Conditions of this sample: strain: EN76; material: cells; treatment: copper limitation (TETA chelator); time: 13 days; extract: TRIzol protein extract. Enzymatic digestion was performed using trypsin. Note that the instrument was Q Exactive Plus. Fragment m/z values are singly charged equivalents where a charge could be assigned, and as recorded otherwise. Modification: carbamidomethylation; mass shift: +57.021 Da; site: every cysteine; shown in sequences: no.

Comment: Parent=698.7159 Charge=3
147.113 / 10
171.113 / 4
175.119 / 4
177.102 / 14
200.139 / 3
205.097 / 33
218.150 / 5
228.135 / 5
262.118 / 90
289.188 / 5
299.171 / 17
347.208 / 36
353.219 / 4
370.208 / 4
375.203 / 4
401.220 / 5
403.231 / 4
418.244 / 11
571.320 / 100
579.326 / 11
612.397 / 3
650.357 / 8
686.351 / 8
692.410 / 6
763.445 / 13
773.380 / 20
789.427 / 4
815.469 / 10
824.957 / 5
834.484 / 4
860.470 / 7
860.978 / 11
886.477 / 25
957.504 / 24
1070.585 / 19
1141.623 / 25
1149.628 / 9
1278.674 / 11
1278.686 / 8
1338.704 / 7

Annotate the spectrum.
y6 (571.320); b3 (262.118); a4 (347.208); b2 (205.097); y12 (1141.623); y10 (957.504); y8 (773.380); y11 (1070.585); int(GGLA) (299.171); a2 (177.102); y18^2 iso1 (860.978); y1 (147.113); y13 (1278.686); y7 (686.351); y18^2 (860.470); y17^2 (824.957); int(GGL) (228.135); y3 (289.188); y2 (218.150); b4 (375.203); y4 (403.231); int(GL) (171.113); y2-H2O (200.139)

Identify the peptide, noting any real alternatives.
1. FGGLAAVSLHALALSDPANAAK - almost certain, 99%

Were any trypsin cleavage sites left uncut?
Zero.